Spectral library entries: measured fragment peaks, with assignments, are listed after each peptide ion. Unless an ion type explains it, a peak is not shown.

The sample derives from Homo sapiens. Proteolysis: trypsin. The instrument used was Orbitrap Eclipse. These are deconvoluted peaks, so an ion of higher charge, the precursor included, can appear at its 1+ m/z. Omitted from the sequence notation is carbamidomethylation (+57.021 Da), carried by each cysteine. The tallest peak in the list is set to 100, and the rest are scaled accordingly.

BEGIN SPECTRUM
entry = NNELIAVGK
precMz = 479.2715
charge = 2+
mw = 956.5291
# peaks
129.102(19) <y1-H2O>
130.086(6) <y1-NH3>
147.112(13) <y1>
185.127(6) <internal-IA>
186.123(57) <y2-H2O>
187.107(5) <y2-NH3>
201.098(7) <a2>
204.134(82) <y2>
212.066(37) <b2-NH3>
216.098(5) <internal-NE-CO>
229.092(43) <b2>
244.092(6) <internal-NE>
284.196(7) <internal-IAV>
298.212(13) <internal-LIA>
303.202(45) <y3>
341.108(30) <b3-NH3>
358.135(26) <b3>
374.239(94) <y4>
413.241(5) <y8-H2O^2>
427.253(7) <internal-ELIA>
454.193(14) <b4-NH3>
470.759(8) <p-NH3^2>
487.322(100) <y5>
600.405(88) <y6>
711.434(8) <y7-H2O>
729.445(54) <y7>
826.462(5) <y8-NH3>
843.484(8) <y8>
END SPECTRUM
ID confidence: secure, 99%

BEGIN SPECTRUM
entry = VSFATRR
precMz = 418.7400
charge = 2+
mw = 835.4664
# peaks
112.087(2) <immonium R-NH3>
120.080(5) <immonium F>
159.112(4) <a2>
175.118(9) <y1>
187.107(4) <b2>
316.165(1) <b3-H2O>
415.241(2) <y3-NH3>
432.267(2) <y3>
486.278(6) <y4-NH3>
503.304(4) <y4>
633.347(9) <y5-NH3>
650.373(11) <y5>
662.361(3) <b6>
719.392(2) <y6-H2O>
720.378(12) <y6-NH3>
737.405(21) <y6>
836.473(100) <p>
END SPECTRUM
ID confidence: secure, 99%

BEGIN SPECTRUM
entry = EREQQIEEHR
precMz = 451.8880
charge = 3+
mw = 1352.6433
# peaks
156.592(5) <y2^2>
175.118(34) <y1>
263.122(6) <b4-H2O^2>
268.142(9) <b2-H2O>
276.629(14) <y4-H2O^2>
312.177(47) <y2>
414.205(7) <internal-REQ>
441.218(39) <y3>
525.242(13) <b4-H2O>
543.251(33) <b4>
552.252(16) <y4-H2O>
553.237(11) <y4-NH3>
570.262(100) <y4>
643.313(14) <a5>
654.282(8) <b5-NH3>
671.308(71) <b5>
683.343(24) <y5>
784.385(7) <b6>
END SPECTRUM
ID confidence: secure, 99%

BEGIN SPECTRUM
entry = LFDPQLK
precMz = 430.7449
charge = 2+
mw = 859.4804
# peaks
101.070(6) <immonium Q>
120.080(53) <immonium F>
129.101(48) <y1-H2O>
130.085(16) <y1-NH3>
147.112(23) <y1>
233.164(44) <a2>
260.195(13) <y2>
261.158(10) <b2>
376.185(6) <b3>
485.306(100) <y4>
600.333(40) <y5>
747.394(24) <y6>
END SPECTRUM
ID confidence: secure, 99%

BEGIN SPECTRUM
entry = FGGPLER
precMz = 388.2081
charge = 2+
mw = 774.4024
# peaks
86.096(20) <immonium L/I>
112.086(6) <immonium R-NH3>
120.080(100) <immonium F>
175.118(34) <y1>
177.102(10) <a2>
205.097(20) <b2>
257.653(15) <y4^2>
417.244(9) <y3>
514.300(10) <y4>
571.319(23) <y5>
628.337(76) <y6>
END SPECTRUM
ID confidence: secure, 99%